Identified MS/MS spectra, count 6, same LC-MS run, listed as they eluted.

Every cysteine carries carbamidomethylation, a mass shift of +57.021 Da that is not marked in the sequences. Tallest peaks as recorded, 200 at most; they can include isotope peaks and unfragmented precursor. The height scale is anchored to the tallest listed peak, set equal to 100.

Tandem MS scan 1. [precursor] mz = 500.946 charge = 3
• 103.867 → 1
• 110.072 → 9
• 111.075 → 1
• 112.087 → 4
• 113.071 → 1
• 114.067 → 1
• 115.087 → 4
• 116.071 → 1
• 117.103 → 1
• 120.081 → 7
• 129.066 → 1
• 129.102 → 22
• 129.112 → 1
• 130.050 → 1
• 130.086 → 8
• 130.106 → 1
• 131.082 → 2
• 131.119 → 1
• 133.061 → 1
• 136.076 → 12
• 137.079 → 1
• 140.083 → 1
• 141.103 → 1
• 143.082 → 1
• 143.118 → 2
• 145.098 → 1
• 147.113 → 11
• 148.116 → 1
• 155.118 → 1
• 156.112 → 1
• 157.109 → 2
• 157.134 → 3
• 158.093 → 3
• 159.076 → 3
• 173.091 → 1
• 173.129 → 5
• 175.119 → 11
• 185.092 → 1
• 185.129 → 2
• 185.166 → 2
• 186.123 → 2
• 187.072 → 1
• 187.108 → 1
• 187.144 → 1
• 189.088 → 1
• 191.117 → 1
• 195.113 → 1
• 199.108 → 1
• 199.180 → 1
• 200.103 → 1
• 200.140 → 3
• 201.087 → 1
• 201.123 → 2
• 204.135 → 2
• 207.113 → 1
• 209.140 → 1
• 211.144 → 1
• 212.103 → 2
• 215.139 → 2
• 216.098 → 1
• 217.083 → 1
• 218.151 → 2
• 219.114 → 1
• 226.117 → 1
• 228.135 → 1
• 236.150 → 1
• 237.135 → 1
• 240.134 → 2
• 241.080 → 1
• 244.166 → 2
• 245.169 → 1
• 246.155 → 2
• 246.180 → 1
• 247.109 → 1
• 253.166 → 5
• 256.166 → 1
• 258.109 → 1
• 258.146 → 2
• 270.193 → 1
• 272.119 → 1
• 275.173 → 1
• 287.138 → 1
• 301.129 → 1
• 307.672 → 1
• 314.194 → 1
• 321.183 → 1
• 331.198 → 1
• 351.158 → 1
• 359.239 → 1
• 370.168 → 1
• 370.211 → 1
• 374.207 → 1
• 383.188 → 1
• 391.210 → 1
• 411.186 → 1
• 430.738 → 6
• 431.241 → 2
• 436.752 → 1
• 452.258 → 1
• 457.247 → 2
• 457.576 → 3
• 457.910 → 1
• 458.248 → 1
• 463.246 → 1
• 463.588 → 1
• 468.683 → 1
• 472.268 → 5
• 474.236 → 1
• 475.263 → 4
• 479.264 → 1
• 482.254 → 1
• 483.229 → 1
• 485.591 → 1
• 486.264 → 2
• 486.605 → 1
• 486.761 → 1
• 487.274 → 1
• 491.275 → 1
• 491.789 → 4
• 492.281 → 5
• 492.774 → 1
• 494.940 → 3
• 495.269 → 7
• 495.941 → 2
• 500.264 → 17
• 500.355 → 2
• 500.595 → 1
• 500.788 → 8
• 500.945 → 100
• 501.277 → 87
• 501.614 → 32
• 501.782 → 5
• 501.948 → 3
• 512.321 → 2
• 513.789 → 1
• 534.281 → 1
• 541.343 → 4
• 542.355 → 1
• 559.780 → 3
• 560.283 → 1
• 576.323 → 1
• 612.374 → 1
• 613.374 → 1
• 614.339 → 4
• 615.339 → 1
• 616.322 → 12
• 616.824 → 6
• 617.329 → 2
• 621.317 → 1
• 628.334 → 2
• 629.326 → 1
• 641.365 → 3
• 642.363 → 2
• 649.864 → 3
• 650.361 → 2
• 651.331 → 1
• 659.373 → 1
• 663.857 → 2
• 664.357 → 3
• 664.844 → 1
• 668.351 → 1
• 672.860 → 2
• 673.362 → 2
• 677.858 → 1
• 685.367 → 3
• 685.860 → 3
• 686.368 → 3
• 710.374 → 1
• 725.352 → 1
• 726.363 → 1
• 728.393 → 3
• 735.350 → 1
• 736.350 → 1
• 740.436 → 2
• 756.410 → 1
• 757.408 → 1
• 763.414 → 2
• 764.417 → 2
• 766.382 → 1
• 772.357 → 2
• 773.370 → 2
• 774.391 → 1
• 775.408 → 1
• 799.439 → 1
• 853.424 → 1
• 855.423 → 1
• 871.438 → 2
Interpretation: LRIEESAARTQAR - 0.99
Share of listed intensity explained: 53%; Backbone bonds with an ion: 9 of 12
Labelled peaks: 175.119 (y1); 246.155 (y2); 475.263 (y4); 430.738 (y8++); 559.780 (y10++); 616.322 (y11++); 270.193 (b2); 512.321 (b4); 641.365 (b5); 321.183 (b5++); 728.393 (b6); 799.439 (b7); 513.789 (b9++); 628.334 (b11++); 663.857 (b12++); 157.109 (y1-H2O); 158.093 (y1-NH3); 457.247 (y4-H2O); 614.339 (y5-NH3); 307.672 (y5-NH3++); 685.367 (y6-NH3); 756.410 (y7-NH3); 685.860 (y12-NH3++); 253.166 (b2-NH3); 710.374 (b6-H2O); 391.210 (b7-H2O++); 494.940 (precursor-H2O+++); 500.945 (precursor+++); 112.087 (immonium R-NH3); 129.112 (immonium R); 431.241 (y8++ iso1); 458.248 (y4-H2O iso1); 501.277 (precursor+++ iso1); 501.614 (precursor+++ iso2); 501.948 (precursor+++ iso3); 560.283 (y10++ iso1); 615.339 (y5-NH3 iso1); 616.824 (y11++ iso1); 617.329 (y11++ iso2); 642.363 (b5 iso1); 664.357 (b12++ iso1); 686.368 (y12-NH3++ iso1); 757.408 (y7-NH3 iso1)

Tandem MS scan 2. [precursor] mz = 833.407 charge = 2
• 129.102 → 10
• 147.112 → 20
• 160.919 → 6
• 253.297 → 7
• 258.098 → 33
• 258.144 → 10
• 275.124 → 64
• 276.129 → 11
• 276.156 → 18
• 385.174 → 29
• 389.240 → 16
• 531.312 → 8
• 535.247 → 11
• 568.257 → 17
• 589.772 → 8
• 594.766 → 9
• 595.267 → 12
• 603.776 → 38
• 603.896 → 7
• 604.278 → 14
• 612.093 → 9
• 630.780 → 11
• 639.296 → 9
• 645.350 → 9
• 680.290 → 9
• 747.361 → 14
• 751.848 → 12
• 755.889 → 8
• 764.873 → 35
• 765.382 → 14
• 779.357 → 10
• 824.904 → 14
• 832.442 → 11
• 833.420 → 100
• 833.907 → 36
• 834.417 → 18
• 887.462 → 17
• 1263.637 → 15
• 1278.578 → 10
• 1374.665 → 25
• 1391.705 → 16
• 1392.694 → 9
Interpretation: HHQNYVNGANAALEK - 0.99
Share of listed intensity explained: 60%; Backbone bonds with an ion: 11 of 14
Labelled peaks: 147.112 (y1); 276.156 (y2); 389.240 (y3); 531.312 (y5); 645.350 (y6); 887.462 (y9); 1263.637 (y12); 1391.705 (y13); 764.873 (y14++); 275.124 (b2); 680.290 (b5); 779.357 (b6); 568.257 (b10++); 603.776 (b11++); 639.296 (b12++); 129.102 (y1-H2O); 258.144 (y2-H2O); 1374.665 (y13-NH3); 385.174 (b3-H2O); 594.766 (b11-H2O++); 595.267 (b11-NH3++); 630.780 (b12-NH3++); 751.848 (b14-NH3++); 824.904 (precursor-NH3++); 276.129 (b2 iso1); 604.278 (b11++ iso1)

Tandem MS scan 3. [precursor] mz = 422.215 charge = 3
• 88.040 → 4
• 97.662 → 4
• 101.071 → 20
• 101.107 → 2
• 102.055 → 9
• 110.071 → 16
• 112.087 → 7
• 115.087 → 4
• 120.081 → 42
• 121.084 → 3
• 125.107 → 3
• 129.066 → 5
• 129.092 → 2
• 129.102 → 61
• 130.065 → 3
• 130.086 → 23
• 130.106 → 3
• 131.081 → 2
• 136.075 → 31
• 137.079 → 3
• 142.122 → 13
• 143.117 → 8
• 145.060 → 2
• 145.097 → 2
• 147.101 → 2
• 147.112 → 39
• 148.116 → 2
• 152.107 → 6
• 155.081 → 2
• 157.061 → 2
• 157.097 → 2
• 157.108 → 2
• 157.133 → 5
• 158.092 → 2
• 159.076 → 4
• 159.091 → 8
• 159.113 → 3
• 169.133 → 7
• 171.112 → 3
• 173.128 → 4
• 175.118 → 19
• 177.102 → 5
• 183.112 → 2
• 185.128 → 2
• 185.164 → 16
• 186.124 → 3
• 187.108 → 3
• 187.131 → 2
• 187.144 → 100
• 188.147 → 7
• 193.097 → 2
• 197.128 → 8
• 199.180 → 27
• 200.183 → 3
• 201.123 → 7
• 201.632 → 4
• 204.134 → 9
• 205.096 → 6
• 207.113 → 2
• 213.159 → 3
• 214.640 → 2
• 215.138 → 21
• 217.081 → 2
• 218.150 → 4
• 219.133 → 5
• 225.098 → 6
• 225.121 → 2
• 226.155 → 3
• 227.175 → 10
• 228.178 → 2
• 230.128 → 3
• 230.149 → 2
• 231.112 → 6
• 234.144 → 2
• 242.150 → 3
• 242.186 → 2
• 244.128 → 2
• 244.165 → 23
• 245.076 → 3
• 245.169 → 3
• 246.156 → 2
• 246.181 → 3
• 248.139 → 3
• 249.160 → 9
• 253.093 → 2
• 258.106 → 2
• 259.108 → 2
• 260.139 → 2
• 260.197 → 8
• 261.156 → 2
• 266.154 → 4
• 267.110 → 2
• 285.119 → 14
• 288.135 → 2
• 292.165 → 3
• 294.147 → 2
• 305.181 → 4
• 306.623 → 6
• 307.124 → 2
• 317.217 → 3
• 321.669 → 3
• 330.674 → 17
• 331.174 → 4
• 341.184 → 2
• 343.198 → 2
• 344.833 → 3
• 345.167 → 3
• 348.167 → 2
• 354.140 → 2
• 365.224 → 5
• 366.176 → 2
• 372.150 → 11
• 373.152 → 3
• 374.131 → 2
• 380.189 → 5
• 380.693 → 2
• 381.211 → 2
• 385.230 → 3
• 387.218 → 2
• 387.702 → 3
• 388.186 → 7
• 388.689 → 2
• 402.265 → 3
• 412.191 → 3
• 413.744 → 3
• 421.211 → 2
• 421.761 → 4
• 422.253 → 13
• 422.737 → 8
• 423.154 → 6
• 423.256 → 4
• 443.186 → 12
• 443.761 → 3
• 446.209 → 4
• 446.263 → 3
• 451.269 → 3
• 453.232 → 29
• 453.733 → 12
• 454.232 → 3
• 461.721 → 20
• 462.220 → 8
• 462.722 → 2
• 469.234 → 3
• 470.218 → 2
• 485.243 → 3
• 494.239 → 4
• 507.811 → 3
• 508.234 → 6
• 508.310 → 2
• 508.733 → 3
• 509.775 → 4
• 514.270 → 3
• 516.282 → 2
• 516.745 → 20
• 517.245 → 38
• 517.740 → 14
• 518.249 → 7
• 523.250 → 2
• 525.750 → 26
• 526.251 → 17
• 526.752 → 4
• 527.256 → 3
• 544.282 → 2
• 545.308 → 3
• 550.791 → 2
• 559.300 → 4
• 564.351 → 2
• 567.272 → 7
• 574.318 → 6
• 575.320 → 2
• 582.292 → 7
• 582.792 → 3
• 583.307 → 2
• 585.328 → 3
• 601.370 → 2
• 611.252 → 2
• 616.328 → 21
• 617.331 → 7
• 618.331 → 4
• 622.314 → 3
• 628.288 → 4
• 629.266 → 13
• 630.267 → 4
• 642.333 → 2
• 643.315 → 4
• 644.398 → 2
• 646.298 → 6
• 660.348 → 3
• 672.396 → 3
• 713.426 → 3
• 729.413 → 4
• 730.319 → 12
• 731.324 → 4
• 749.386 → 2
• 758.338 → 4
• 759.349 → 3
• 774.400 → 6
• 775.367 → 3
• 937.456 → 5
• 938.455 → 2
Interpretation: TLQFDEEARR - 0.99
Share of listed intensity explained: 31%; Backbone bonds with an ion: 8 of 9
Labelled peaks: 175.118 (y1); 201.632 (y3++); 266.154 (y4++); 330.674 (y5++); 775.367 (y6); 388.186 (y6++); 461.721 (y7++); 525.750 (y8++); 582.292 (y9++); 215.138 (b2); 343.198 (b3); 157.108 (y1-H2O); 158.092 (y1-NH3); 385.230 (y3-NH3); 514.270 (y4-NH3); 642.333 (y5-H2O); 643.315 (y5-NH3); 321.669 (y5-H2O++); 758.338 (y6-NH3); 516.745 (y8-H2O++); 197.128 (b2-H2O); 187.144 (a2); 88.040 (immonium D); 101.071 (immonium Q); 102.055 (immonium E); 112.087 (immonium R-NH3); 120.081 (immonium F); 121.084 (immonium F iso1); 188.147 (a2 iso1); 331.174 (y5++ iso1); 388.689 (y6++ iso1); 462.220 (y7++ iso1); 462.722 (y7++ iso2); 526.251 (y8++ iso1); 526.752 (y8++ iso2); 527.256 (y8++ iso3); 582.792 (y9++ iso1)

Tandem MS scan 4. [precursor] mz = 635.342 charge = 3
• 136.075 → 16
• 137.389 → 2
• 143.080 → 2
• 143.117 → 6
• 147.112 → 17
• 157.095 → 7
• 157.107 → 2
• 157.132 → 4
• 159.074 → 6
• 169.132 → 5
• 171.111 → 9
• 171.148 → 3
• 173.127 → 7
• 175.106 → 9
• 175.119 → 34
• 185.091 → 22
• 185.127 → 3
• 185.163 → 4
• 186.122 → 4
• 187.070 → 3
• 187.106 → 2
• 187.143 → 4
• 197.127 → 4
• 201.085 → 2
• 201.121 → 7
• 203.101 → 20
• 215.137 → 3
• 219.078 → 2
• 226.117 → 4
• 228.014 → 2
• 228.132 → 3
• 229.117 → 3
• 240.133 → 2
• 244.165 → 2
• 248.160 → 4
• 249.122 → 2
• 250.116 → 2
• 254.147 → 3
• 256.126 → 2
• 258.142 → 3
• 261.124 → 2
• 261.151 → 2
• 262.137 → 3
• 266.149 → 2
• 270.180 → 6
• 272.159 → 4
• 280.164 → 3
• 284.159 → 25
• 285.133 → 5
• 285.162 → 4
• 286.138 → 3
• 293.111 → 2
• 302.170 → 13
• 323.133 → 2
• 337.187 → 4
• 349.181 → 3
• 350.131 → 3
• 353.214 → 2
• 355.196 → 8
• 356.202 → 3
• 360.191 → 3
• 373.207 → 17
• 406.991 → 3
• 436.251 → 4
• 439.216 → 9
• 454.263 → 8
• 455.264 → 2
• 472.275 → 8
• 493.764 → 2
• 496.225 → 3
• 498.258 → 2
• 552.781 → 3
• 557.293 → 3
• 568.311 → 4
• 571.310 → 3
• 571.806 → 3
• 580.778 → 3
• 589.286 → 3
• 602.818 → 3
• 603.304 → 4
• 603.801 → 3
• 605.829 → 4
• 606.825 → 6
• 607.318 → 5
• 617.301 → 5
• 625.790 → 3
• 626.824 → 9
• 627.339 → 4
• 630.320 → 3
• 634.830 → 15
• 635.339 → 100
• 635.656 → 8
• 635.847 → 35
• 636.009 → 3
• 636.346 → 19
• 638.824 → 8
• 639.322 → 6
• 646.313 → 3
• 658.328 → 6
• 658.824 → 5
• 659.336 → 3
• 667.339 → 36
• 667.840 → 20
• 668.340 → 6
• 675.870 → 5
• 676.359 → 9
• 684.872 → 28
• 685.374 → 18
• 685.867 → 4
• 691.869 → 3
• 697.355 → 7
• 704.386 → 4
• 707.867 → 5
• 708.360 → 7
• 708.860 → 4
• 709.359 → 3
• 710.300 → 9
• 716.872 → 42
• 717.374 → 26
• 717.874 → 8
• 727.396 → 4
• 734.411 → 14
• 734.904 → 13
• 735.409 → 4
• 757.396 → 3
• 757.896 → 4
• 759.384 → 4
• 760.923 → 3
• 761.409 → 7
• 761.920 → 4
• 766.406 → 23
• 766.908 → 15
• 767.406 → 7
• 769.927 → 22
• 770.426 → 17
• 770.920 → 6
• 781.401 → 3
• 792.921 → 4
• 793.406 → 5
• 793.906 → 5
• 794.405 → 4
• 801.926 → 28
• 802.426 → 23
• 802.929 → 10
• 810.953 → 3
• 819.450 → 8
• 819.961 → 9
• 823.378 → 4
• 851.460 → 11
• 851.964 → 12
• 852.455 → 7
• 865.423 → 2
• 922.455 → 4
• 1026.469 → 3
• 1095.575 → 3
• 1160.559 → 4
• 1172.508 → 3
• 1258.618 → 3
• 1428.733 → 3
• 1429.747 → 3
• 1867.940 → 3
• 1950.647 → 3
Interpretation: TTVAVVGATGQVGREM[Oxidation]RR - 0.99
Share of listed intensity explained: 63%; Backbone bonds with an ion: 9 of 17
Labelled peaks: 175.119 (y1); 552.781 (y9++); 603.304 (y10++); 638.824 (y11++); 667.339 (y12++); 716.872 (y13++); 766.406 (y14++); 801.926 (y15++); 851.460 (y16++); 203.101 (b2); 302.170 (b3); 373.207 (b4); 472.275 (b5); 157.107 (y1-H2O); 589.286 (y4-H2O); 571.310 (y10-CH4SO++); 606.825 (y11-CH4SO++); 630.320 (y11-NH3++); 658.328 (y12-H2O++); 684.872 (y13-CH4SO++); 707.867 (y13-H2O++); 708.360 (y13-NH3++); 734.411 (y14-CH4SO++); 757.396 (y14-H2O++); 757.896 (y14-NH3++); 769.927 (y15-CH4SO++); 792.921 (y15-H2O++); 793.406 (y15-NH3++); 185.091 (b2-H2O); 284.159 (b3-H2O); 355.196 (b4-H2O); 454.263 (b5-H2O); 175.106 (a2); 635.339 (precursor+++); 143.117 (int(VA-CO)); 159.074 (int(TG)); 171.111 (int(VA)); 173.127 (int(TV-CO)); 201.121 (int(TV)); 228.132 (int(QV)); 254.147 (int(TVA-H2O)); 270.180 (int(VAV)); 272.159 (int(TVA)); 285.162 (b3-H2O iso1); 356.202 (b4-H2O iso1); 455.264 (b5-H2O iso1); 603.801 (y10++ iso1); 639.322 (y11++ iso1); 658.824 (y12-H2O++ iso1); 667.840 (y12++ iso1); 668.340 (y12++ iso2); 685.374 (y13-CH4SO++ iso1); 708.860 (y13-NH3++ iso1); 709.359 (y13-NH3++ iso2); 717.374 (y13++ iso1); 717.874 (y13++ iso2); 766.908 (y14++ iso1); 767.406 (y14++ iso2); 770.426 (y15-CH4SO++ iso1); 793.906 (y15-NH3++ iso1); 794.405 (y15-NH3++ iso2); 802.426 (y15++ iso1); 802.929 (y15++ iso2); 851.964 (y16++ iso1)
Another precursor seems to contribute: VGEYISEAM[Oxidation]EK [z=2] - 147.112 (y1); 157.095 (b2); 286.138 (b3); 710.300 (y6); 823.378 (y7); 1172.508 (y10)

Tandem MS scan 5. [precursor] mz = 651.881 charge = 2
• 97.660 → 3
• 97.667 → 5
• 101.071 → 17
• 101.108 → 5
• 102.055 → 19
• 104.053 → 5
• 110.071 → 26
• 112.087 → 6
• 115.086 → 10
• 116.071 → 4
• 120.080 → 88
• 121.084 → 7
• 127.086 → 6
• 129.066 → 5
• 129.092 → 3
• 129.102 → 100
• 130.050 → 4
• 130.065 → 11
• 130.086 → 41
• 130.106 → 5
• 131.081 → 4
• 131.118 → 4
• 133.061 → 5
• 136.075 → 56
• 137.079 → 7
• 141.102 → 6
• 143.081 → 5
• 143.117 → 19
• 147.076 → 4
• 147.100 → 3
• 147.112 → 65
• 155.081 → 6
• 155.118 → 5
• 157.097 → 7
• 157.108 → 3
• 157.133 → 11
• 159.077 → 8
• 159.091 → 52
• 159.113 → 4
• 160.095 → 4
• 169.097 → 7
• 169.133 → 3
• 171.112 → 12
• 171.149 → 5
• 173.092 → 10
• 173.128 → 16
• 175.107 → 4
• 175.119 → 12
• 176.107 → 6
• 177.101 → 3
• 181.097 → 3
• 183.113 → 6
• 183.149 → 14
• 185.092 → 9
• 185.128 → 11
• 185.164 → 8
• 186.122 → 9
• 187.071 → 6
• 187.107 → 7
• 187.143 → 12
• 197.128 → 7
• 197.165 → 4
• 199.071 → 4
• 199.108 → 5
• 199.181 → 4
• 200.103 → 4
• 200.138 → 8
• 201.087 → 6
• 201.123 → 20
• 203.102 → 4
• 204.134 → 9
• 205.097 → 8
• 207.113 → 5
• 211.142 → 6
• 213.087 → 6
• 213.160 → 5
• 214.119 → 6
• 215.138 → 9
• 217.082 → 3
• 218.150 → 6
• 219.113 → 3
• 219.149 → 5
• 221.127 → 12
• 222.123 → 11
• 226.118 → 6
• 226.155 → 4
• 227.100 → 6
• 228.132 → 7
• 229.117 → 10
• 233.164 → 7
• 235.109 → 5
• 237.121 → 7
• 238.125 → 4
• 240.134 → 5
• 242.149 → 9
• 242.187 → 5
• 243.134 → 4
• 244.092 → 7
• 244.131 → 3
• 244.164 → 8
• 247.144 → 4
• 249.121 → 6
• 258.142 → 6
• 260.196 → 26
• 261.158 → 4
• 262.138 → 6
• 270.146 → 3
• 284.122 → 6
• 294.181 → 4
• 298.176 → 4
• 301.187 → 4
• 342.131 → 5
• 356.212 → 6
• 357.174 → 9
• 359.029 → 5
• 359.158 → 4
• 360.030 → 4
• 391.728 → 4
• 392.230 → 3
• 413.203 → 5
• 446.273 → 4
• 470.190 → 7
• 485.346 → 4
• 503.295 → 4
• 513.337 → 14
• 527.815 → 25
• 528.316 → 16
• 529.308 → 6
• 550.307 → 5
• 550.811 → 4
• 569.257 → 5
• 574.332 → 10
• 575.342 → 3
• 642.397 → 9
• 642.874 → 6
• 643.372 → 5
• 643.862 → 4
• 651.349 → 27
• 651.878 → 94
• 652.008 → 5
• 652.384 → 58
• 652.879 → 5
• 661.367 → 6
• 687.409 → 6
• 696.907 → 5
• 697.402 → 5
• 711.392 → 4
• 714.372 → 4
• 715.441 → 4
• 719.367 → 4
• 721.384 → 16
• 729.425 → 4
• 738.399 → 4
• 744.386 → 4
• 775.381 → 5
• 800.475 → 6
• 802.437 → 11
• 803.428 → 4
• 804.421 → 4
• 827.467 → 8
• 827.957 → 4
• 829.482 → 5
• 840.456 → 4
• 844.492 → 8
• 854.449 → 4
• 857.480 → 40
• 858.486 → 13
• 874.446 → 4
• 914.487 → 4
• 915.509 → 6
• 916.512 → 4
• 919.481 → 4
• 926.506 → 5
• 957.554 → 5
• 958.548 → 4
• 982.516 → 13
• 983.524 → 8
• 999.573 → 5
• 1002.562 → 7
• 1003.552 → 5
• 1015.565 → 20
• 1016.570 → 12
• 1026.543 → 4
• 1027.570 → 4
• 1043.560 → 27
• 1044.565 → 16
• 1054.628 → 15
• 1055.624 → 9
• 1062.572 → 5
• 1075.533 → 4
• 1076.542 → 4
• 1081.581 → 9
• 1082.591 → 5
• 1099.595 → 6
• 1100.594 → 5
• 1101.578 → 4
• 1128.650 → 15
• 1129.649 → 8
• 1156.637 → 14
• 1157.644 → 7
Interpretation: RTSAILSGAWLK - 0.98
Share of listed intensity explained: 36%; Backbone bonds with an ion: 6 of 11
Labelled peaks: 147.112 (y1); 260.196 (y2); 446.273 (y3); 574.332 (y5); 661.367 (y6); 529.308 (b5); 642.397 (b6); 729.425 (b7); 857.480 (b9); 1043.560 (b10); 1156.637 (b11); 129.102 (y1-H2O); 130.086 (y1-NH3); 242.187 (y2-H2O); 356.212 (b7-H2O++); 840.456 (b9-NH3); 829.482 (a9); 1015.565 (a10); 1128.650 (a11); 642.874 (precursor-H2O++); 651.878 (precursor++); 240.134 (int(LSG-H2O)); 258.142 (int(LSG)); 101.108 (immonium K); 112.087 (immonium R-NH3); 159.091 (immonium W); 160.095 (immonium W iso1); 643.372 (precursor-H2O++ iso1); 652.384 (precursor++ iso1); 858.486 (b9 iso1); 1016.570 (a10 iso1); 1044.565 (b10 iso1); 1129.649 (a11 iso1); 1157.644 (b11 iso1)

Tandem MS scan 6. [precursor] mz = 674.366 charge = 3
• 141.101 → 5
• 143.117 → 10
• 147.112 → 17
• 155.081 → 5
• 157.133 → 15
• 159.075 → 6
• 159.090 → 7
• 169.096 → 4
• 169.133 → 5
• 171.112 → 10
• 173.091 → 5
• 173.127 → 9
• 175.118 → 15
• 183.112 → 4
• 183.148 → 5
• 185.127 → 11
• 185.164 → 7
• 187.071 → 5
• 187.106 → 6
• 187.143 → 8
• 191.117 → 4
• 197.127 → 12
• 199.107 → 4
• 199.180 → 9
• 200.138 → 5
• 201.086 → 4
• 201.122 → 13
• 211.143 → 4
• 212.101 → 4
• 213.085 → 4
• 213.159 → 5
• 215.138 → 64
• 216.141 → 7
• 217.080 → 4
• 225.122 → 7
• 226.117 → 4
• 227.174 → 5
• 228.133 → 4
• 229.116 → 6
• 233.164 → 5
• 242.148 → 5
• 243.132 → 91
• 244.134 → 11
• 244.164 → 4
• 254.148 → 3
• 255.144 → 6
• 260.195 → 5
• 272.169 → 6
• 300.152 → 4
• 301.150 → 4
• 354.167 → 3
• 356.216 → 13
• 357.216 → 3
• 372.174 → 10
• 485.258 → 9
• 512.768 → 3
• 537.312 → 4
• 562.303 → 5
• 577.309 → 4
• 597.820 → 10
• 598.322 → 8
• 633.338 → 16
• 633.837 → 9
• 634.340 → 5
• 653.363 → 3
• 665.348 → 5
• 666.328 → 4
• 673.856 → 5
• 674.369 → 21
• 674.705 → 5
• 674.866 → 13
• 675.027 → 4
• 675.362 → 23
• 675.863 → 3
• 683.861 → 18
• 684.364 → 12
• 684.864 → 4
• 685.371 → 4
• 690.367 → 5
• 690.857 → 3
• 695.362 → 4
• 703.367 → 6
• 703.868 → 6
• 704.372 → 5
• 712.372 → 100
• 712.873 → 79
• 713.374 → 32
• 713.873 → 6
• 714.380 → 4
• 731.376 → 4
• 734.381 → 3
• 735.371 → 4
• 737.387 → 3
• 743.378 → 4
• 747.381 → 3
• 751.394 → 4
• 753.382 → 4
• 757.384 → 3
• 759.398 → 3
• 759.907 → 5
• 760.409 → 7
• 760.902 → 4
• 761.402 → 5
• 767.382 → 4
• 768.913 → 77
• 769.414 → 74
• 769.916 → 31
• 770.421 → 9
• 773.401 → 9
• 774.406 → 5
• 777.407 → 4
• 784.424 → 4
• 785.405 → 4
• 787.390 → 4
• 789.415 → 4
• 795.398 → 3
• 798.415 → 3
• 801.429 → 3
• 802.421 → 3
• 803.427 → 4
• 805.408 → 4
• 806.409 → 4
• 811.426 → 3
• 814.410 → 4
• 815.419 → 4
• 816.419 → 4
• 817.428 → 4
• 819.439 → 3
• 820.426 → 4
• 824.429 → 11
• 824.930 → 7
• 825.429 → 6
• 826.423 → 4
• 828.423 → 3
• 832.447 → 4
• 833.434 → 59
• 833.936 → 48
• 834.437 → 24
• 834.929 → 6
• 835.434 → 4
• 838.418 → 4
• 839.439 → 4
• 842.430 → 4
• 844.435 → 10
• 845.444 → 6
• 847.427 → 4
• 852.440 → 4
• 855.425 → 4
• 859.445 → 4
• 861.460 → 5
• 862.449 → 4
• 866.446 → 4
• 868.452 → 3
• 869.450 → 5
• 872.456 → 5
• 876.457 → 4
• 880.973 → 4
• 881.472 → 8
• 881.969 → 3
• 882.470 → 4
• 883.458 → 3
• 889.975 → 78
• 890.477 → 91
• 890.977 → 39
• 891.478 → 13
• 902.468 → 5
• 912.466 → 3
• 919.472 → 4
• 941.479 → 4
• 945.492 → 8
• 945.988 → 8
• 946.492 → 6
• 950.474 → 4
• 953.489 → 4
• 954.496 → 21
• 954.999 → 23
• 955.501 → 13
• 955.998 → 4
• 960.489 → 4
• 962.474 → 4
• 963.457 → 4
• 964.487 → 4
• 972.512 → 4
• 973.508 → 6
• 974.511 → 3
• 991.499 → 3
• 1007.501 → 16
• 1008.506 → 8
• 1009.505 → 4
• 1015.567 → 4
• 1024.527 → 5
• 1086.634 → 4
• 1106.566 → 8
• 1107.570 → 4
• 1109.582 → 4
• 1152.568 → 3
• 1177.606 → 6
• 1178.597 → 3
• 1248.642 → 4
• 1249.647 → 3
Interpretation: IELELGTAAVYAGRSAFPR - 0.99
Share of listed intensity explained: 70%; Backbone bonds with an ion: 14 of 18
Labelled peaks: 175.118 (y1); 272.169 (y2); 577.309 (y5); 861.460 (y8); 1024.527 (y9); 512.768 (y9++); 562.303 (y10++); 597.820 (y11++); 633.338 (y12++); 683.861 (y13++); 712.372 (y14++); 768.913 (y15++); 833.434 (y16++); 889.975 (y17++); 954.496 (y18++); 243.132 (b2); 356.216 (b3); 485.258 (b4); 255.144 (y2-NH3); 773.401 (y7-NH3); 844.435 (y8-NH3); 1007.501 (y9-NH3); 1106.566 (y10-NH3); 1177.606 (y11-NH3); 1248.642 (y12-NH3); 703.367 (y14-H2O++); 759.907 (y15-H2O++); 824.429 (y16-H2O++); 880.973 (y17-H2O++); 945.492 (y18-H2O++); 225.122 (b2-H2O); 866.446 (b17-H2O++); 215.138 (a2); 143.117 (int(LG-CO)); 155.081 (int(TA-H2O)); 159.075 (int(GT)); 171.112 (int(LG)); 173.091 (int(TA)); 242.148 (int(AAV)); 300.152 (int(ELG)); 301.150 (int(GTAA)); 354.167 (int(ELE-H2O)); 372.174 (int(ELE)); 216.141 (a2 iso1); 244.134 (b2 iso1); 357.216 (b3 iso1); 598.322 (y11++ iso1); 633.837 (y12++ iso1); 634.340 (y12++ iso2); 684.364 (y13++ iso1); 684.864 (y13++ iso2); 685.371 (y13++ iso3); 703.868 (y14-H2O++ iso1); 704.372 (y14-H2O++ iso2); 712.873 (y14++ iso1); 713.374 (y14++ iso2); 713.873 (y14++ iso3); 760.409 (y15-H2O++ iso1); 769.414 (y15++ iso1); 769.916 (y15++ iso2); 770.421 (y15++ iso3); 774.406 (y7-NH3 iso1); 824.930 (y16-H2O++ iso1); 825.429 (y16-H2O++ iso2); 833.936 (y16++ iso1); 834.437 (y16++ iso2); 845.444 (y8-NH3 iso1); 881.472 (y17-H2O++ iso1); 881.969 (y17-H2O++ iso2); 882.470 (y17-H2O++ iso3); 890.477 (y17++ iso1); 890.977 (y17++ iso2); 891.478 (y17++ iso3); 945.988 (y18-H2O++ iso1); 946.492 (y18-H2O++ iso2); 954.999 (y18++ iso1); 955.501 (y18++ iso2); 955.998 (y18++ iso3); 1008.506 (y9-NH3 iso1); 1009.505 (y9-NH3 iso2); 1107.570 (y10-NH3 iso1); 1249.647 (y12-NH3 iso1)

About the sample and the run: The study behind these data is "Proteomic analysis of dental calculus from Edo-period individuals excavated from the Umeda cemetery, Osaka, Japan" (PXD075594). Palaeoproteomic analysis of dental calculus from premodern commoners buried in an urban cemetery, used to identify dietary proteins and assess the accessibility of food items. Calculus from each individual was extracted separately, and EDTA and pellet fractions were analysed by LC-MS/MS alongside bone collagen stable isotope analysis. Calculus (<10 mg) decalcified with EDTA (Tryps-IN protocol); EDTA supernatant and washed pellet fractions digested with trypsin and Lys-C, C18 StageTip cleanup; LC-MS/MS on Orbitrap Q Exactive Plus. Conditions of this sample: organism: Homo sapiens; material: dental calculus (archaeological). Digestion enzyme: trypsin. Instrument and fragmentation method: Q Exactive Plus, HCD.